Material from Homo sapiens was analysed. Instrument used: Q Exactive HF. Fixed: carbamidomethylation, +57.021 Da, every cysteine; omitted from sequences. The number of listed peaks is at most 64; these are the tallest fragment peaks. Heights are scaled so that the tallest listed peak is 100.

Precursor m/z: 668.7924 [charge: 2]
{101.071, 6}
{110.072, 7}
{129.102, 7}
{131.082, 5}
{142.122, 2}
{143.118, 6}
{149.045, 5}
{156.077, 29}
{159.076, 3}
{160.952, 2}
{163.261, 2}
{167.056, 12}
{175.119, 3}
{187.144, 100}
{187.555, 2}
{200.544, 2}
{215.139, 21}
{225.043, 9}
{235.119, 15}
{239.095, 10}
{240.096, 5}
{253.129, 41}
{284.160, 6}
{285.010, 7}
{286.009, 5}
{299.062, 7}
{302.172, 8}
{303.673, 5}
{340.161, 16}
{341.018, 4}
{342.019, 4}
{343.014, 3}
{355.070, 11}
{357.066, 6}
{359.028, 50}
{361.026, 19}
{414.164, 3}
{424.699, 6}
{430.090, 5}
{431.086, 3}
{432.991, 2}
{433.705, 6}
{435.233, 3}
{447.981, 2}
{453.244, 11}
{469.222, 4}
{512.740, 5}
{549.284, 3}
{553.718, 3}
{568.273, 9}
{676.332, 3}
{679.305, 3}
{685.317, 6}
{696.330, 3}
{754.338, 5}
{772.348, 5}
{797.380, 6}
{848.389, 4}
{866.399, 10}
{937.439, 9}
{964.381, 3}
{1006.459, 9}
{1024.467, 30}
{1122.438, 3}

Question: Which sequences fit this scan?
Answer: TLSAS[+79.9663]TQDLSPH
Posterior probability: 0.98
Not ruled out: n/a

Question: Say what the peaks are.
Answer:
- imm Q, 101.071
- imm H, 110.072
- int SA-CO, 131.082
- y1, 156.077
- int SA, 159.076
- a2, 187.144
- b2, 215.139
- y2-H2O, 235.119
- y2, 253.129
- b3-H2O, 284.160
- b3, 302.172
- y3, 340.161
- y8-H3PO4^2, 433.705
- y4-H2O, 435.233
- y4, 453.244
- y9-H3PO4^2, 469.222
- y10-H3PO4^2, 512.740
- y5, 568.273
- y6-NH3, 679.305
- y6, 696.330
- y7, 797.380
- y8-H3PO4, 866.399
- y9-H3PO4, 937.439
- y8, 964.381
- y10-H3PO4, 1024.467
- y10, 1122.438

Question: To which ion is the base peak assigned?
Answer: m/z 187.144 is due to a2, that is, the first 2 residues (TL), charge 1+, minus CO.

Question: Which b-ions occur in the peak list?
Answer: b2 and b3.

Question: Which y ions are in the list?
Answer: y1, y2, y3, y4, y5, y6, y7, y8 and y10.

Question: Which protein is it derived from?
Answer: Kinesin light chain 3 (KLC3, Q6P597), residues 493 to 504.